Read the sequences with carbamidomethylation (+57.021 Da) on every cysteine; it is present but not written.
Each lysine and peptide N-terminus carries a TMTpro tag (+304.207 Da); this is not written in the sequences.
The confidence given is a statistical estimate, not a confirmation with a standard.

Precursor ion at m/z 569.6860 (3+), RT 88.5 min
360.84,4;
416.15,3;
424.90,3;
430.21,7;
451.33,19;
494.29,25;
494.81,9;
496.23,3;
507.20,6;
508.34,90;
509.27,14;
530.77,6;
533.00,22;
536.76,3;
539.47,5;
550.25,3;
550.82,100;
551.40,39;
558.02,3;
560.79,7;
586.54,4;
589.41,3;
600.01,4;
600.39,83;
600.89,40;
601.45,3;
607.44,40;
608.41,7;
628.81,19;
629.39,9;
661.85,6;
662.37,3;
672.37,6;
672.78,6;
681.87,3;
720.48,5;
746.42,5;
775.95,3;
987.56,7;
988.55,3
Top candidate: TWGPLQIVGK
Confidence: high, 99%
PTMs: only the fixed ones | Molecular formula: C68[13C]14H133N15[15N]4O19 | Precursor error: -0.8 ppm | Explained intensity: 69% | Cleavages seen: 6 of 9 | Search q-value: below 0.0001 | From protein: exo-alpha-sialidase (KY5_2262c, A0A291Q664) | Species: Streptomyces formicae | Observed mass: 1706.036 Da
Peaks accounted for:
ion	m/z
y(1)	451.33
y(2)	508.34
y(3)	607.44
y(4)	720.48
y(4)++	360.84
y(5)++	424.90
b(4)	746.42
b(5)++	430.21
b(6)	987.56
b(6)++	494.29
b(7)++	550.82
b(8)++	600.39
b(9)++	628.81
y(3)-H2O	589.41
y(2) M+1	509.27
y(3) M+1	608.41
b(6) M+1	988.55

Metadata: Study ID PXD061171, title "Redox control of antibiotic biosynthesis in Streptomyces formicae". Source organism: Streptomyces formicae. Conditions of this sample: material: whole-cell biomass; medium: SFM agar; time: 5 days growth. Peptides were produced with trypsin as the protease. Acquisition: CID on Orbitrap Eclipse. The fragment scans are low resolution (about ±0.5 m/z).